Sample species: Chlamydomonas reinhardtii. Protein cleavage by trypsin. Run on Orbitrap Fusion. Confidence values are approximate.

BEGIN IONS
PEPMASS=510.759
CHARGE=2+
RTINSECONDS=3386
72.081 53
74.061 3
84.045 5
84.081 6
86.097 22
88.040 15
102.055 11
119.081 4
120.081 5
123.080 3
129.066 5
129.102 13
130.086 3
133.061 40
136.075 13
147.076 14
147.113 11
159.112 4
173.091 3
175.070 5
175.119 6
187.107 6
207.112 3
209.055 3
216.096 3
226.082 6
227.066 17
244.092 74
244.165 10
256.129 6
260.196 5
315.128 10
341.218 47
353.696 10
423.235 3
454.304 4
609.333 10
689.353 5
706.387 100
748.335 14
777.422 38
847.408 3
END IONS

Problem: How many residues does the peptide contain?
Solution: It has 9 residues.

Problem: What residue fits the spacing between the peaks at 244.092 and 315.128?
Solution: The gap is 71.036, which matches alanine (A), residue mass 71.037.

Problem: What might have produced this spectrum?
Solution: DQAPSVFTR (99%)

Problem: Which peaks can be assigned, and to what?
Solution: 175.12 -> y1, 423.24 -> y3, 609.33 -> y5, 706.39 -> y6, 353.70 -> y6²⁺, 777.42 -> y7, 244.09 -> b2, 315.13 -> b3, 689.35 -> y6-NH3, 226.08 -> b2-H2O, 227.07 -> b2-NH3, 88.04 -> a1, 216.10 -> a2, 159.11 -> internal SV-CO, 187.11 -> internal SV, 256.13 -> internal APS, 72.08 -> immonium V, 74.06 -> immonium T, 84.05 -> immonium Q-NH3, 120.08 -> immonium F

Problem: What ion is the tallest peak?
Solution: Peak at m/z 706.387, assigned y6: the last 6 residues (PSVFTR), charge 1+.

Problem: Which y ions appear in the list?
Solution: y1, y3, y5, y6 and y7.

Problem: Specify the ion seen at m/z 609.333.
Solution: It is y5 at m/z 609.333: the last 5 residues (SVFTR), charge 1+.

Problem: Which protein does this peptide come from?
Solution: FAD-binding PCMH-type domain-containing protein (CHLRE_11g476600v5, A0A2K3D8D7), residues 271 to 279.